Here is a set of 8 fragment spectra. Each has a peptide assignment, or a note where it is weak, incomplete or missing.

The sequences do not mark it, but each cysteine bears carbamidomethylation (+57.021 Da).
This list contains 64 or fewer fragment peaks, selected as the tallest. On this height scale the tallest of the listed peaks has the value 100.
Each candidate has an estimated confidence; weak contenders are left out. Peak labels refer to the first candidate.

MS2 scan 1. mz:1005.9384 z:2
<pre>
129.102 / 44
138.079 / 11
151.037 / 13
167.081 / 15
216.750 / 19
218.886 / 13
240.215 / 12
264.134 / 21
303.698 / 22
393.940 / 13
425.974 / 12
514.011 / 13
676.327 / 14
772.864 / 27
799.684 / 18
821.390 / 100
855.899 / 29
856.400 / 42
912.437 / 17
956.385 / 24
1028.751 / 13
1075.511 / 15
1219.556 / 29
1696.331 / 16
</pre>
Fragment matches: none made
Putative IDs: none found

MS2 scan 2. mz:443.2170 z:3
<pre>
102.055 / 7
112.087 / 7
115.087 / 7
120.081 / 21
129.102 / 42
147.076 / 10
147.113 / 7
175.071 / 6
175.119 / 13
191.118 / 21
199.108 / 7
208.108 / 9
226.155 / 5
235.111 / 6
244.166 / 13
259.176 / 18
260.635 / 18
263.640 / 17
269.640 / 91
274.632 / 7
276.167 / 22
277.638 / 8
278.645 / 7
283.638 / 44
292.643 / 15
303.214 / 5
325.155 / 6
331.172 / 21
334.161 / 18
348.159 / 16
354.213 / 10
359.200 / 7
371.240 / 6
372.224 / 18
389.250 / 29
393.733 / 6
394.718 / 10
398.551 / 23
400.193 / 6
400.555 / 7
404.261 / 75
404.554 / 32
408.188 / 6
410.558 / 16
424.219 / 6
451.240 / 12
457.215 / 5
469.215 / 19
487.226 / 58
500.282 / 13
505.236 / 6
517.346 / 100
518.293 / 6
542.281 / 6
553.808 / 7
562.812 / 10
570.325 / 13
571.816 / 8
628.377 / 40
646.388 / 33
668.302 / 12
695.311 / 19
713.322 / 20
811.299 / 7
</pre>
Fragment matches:
| m/z | ion |
|---|---|
| 102.055 | imm. E |
| 112.087 | imm. R-NH3 |
| 129.102 | y1-H2O+ |
| 147.076 | a2+ |
| 147.113 | y1+ |
| 175.071 | b2+ |
| 259.176 | y4++ |
| 292.643 | b6-H3PO4++ |
| 303.214 | y2+ |
| 331.172 | b3+ |
| 371.240 | int LTR |
| 372.224 | y6++ |
| 400.193 | b4-H2O+ |
| 404.261 | y3+ |
| 410.558 | precursor-H3PO4+++ |
| 487.226 | b5-H3PO4+ |
| 500.282 | int ELTR |
| 517.346 | y4+ |
| 542.281 | b10-H3PO4++ |
| 571.816 | y10-H3PO4++ |
| 628.377 | y5-H2O+ |
| 646.388 | y5+ |
| 713.322 | b7-H3PO4+ |
| 811.299 | b7+ |
Putative IDs:
1. SSRSS[Phospho]PELTRK	tentative
2. SSRS[Phospho]SPELTRK	doubtful
Too few site-determining ions to place the modification firmly.
From protein: Serine/arginine repetitive matrix protein 2 (SRRM2, Q9UQ35)

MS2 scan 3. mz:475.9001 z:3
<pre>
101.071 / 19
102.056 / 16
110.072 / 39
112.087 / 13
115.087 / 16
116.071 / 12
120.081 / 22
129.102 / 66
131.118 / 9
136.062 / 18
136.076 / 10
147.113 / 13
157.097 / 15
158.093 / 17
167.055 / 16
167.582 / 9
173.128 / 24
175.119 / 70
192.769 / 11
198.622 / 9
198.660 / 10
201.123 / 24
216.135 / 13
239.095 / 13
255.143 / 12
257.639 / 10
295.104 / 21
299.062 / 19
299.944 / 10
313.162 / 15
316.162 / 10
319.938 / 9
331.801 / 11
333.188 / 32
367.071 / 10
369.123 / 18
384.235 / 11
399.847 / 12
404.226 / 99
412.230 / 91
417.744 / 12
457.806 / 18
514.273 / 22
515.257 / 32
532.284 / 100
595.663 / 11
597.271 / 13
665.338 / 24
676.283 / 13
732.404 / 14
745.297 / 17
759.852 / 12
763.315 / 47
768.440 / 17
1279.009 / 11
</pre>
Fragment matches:
| m/z | ion |
|---|---|
| 101.071 | imm. Q |
| 112.087 | imm. R-NH3 |
| 158.093 | y1-NH3+ |
| 173.128 | int SL-CO |
| 175.119 | y1+ |
| 201.123 | int SL |
| 255.143 | b5-H3PO4++ |
| 257.639 | y5-H2O++ |
| 313.162 | b3-H3PO4+ |
| 316.162 | y3-NH3+ |
| 333.188 | y3+ |
| 404.226 | y4+ |
| 412.230 | b4-H3PO4+ |
| 514.273 | y5-H2O+ |
| 515.257 | y5-NH3+ |
| 532.284 | y5+ |
| 676.283 | b6-H2O+ |
| 732.404 | y7+ |
| 763.315 | b7-H2O+ |
Putative IDs:
1. SRS[Phospho]VPSSLQASAR	leaning
2. S[Phospho]RSVPSSLQASAR	doubtful
Too few site-determining ions to place the modification firmly.
From protein: U7 snRNA-associated Sm-like protein LSm11 (LSM11, P83369)

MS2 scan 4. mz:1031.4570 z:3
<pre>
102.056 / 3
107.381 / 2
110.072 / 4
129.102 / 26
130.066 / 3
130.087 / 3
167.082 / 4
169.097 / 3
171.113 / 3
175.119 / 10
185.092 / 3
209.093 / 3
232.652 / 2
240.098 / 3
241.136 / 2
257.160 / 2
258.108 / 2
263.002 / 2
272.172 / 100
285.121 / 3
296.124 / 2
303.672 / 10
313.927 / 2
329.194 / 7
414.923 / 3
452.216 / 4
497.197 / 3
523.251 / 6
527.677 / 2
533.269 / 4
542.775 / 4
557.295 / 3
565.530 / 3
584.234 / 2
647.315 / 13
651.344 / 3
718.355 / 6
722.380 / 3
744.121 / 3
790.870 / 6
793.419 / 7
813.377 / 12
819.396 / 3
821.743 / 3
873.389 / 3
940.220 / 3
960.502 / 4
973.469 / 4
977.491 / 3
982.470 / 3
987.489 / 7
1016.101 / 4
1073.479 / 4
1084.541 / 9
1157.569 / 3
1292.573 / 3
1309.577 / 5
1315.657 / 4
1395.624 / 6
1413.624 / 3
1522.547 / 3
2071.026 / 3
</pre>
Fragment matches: none made
Putative IDs: unknown

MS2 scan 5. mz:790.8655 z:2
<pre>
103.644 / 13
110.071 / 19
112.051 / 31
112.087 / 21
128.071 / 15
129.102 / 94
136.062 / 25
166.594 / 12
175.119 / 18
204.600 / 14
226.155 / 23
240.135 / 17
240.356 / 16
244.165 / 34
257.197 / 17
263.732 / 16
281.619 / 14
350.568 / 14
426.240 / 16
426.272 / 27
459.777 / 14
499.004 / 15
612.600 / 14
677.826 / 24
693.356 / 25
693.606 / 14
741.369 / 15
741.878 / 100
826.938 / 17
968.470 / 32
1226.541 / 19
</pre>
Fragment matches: none made
Putative IDs: no peptide assigned

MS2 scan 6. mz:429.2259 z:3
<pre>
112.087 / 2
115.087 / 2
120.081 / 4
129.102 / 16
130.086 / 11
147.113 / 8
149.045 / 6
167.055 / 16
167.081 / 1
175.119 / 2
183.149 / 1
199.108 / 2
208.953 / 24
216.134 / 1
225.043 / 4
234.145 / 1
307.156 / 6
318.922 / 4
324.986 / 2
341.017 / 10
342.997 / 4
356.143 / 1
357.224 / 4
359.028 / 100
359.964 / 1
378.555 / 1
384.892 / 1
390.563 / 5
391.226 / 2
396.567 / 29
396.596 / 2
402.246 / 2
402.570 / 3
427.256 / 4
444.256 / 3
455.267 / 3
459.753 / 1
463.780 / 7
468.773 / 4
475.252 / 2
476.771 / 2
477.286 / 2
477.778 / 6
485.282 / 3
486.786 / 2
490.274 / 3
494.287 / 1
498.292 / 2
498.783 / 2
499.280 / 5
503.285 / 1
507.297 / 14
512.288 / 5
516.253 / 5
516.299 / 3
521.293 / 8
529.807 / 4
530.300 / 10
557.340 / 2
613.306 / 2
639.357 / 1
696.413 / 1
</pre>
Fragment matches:
| m/z | ion |
|---|---|
| 112.087 | imm. R-NH3 |
| 129.102 | y1-H2O+ |
| 130.086 | y1-NH3+ |
| 147.113 | y1+ |
| 216.134 | y2-H2O+ |
| 234.145 | y2+ |
| 357.224 | b3+ |
| 396.567 | precursor-H3PO4+++ |
| 427.256 | b8-H3PO4++ |
| 444.256 | b4+ |
| 459.753 | y9-H3PO4++ |
| 475.252 | y5-H3PO4+ |
| 477.778 | b9-H3PO4++ |
| 516.299 | y10-H3PO4++ |
| 521.293 | b10-H3PO4++ |
| 557.340 | b5+ |
| 696.413 | b6-NH3+ |
Putative IDs:
1. RLSSLRAS[Phospho]TSK	leaning
2. RLSSLRAST[Phospho]SK	doubtful
Too few site-determining ions to place the modification firmly.
From protein: Small ribosomal subunit protein eS6 (RPS6, P62753)

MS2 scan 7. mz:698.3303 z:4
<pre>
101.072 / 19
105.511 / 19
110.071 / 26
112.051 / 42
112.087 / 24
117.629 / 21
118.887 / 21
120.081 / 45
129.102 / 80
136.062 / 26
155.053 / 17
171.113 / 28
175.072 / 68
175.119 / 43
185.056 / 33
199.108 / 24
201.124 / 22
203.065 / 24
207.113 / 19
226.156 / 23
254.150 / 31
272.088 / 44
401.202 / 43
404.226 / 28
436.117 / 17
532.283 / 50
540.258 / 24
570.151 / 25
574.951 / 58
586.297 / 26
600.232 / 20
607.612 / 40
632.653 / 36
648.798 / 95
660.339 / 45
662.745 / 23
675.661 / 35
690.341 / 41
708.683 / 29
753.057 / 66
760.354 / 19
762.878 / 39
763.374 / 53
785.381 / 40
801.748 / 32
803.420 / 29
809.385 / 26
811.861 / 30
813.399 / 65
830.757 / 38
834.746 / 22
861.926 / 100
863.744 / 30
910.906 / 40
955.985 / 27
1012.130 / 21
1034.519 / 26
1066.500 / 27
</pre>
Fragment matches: none made
Putative IDs: unassigned

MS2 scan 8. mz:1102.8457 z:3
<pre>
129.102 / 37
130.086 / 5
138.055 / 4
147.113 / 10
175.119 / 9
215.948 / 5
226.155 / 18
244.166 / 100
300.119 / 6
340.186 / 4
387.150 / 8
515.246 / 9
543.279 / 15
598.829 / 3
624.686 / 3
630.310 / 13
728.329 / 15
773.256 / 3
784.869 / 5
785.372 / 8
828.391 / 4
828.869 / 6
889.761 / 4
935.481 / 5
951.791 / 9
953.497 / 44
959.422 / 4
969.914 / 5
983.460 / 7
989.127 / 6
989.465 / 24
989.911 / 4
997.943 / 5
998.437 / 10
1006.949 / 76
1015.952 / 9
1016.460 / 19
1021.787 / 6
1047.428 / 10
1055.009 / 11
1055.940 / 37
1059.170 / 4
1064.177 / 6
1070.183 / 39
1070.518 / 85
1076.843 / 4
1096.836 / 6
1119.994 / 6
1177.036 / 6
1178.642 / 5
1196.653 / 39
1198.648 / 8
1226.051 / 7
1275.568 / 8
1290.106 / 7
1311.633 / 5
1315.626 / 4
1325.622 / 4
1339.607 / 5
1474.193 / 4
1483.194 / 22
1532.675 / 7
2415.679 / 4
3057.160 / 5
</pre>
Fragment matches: none made
Putative IDs: unassigned

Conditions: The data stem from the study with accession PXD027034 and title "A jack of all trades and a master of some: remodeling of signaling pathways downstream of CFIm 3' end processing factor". The sample was obtained from Homo sapiens. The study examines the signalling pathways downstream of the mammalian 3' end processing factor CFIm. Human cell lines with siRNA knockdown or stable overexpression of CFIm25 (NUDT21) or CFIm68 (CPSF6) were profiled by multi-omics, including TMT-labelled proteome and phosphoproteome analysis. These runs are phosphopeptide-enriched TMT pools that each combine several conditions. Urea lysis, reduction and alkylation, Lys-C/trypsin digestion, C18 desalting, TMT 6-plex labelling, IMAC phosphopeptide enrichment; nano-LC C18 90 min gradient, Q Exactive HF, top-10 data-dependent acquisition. The data come from Q Exactive HF.